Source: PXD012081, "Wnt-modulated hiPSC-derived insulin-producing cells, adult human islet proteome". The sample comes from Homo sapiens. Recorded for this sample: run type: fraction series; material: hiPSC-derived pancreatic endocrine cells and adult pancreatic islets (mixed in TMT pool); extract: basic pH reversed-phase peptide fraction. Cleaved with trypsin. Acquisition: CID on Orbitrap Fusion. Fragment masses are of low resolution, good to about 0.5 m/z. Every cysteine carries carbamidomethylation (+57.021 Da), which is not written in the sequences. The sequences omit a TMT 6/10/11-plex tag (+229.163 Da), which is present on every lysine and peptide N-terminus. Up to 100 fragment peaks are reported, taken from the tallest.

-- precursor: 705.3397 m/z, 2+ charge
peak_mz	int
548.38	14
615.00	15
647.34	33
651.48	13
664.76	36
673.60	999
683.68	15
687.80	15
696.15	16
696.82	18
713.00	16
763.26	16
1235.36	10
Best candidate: SACVPNM[Oxidation]TER
Estimated confidence: 0.90
Elemental formula: C53[13C]4H97N16[15N]O20S2
Calculated monoisotopic mass: 1408.6642 Da
Precursor mass error: +0.5 ppm
Matched intensity: 3%
Bonds covered: 1 of 9
Neutral mass: 1408.665 Da
Peaks accounted for: 647.34 b4+